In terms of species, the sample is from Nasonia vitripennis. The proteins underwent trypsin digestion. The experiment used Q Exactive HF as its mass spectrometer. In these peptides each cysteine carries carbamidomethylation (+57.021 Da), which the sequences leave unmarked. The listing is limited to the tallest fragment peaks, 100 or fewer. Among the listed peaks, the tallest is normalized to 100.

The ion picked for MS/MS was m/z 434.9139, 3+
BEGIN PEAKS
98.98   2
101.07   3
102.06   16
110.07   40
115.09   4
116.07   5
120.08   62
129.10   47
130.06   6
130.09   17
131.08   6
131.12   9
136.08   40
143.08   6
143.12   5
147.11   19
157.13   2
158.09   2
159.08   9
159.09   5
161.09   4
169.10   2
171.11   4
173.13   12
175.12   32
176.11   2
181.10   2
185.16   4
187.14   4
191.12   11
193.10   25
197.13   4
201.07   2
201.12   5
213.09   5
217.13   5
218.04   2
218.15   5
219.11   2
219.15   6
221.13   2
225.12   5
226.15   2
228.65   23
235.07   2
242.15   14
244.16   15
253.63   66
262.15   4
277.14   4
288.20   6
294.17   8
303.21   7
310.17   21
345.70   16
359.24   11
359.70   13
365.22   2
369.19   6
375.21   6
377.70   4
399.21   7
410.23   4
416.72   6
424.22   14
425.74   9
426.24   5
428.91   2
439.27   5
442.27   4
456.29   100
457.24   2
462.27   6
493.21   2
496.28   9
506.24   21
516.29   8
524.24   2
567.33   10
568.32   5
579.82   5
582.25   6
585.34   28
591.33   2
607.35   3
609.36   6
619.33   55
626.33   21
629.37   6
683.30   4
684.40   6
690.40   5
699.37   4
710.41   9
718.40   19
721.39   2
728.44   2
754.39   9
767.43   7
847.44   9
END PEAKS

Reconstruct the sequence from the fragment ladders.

Precursor m/z 434.9139, charge 3+, neutral mass 1301.720 Da.

y series (read from the C-terminus; start 19.018, water plus a proton):
y1 175.12: +156.10 = R
y2 288.20: +113.08 = L/I
y3 359.24: +71.04 = A
y4 456.29: +97.05 = P
y5 585.34: +129.05 = E
y6 684.40: +99.06 = V
Intact peptide (MH+) less the final y ion: 618.33 = a gap, left open

Start at 1.007 (a proton) and follow the b series from the N-terminus:
b2 294.17: +293.16 = possibly H + R (order not shown)
b4 506.24: +212.07 = possibly D + P (order not shown)
b5 619.33: +113.09 = L/I
b6 718.40: +99.07 = V
b7 847.44: +129.04 = E

Putting the steps together: (293.16 Da)(212.07 Da)LVEPALR. This is not a full sequence. Each L may be isoleucine.

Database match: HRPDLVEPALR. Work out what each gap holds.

The gap of 293.16 is HR, calculated 293.160.
The gap of 212.07 is PD, calculated 212.080.
The whole peptide comes to 1301.720 Da, against 1301.720 measured.

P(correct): 99%
Fragment annotation: 102.06 [immonium E] | 110.07 [immonium H] | 158.09 [y1-NH3] | 169.10 [PA internal] | 175.12 [y1] | 213.09 [PD internal] | 228.65 [y4 2+] | 253.63 [b4 2+] | 277.14 [b2-NH3] | 288.20 [y2] | 294.17 [b2] | 310.17 [b5 2+] | 359.24 [y3] | 359.70 [b6 2+] | 369.19 [RPD internal] | 424.22 [b7 2+] | 428.91 [precursor-H2O 3+] | 439.27 [y4-NH3] | 456.29 [y4] | 496.28 [y9-H2O 2+] | 506.24 [b4] | 567.33 [y5-H2O] | 585.34 [y5] | 591.33 [a5] | 619.33 [b5] | 684.40 [y6] | 690.40 [a6] | 718.40 [b6] | 847.44 [b7]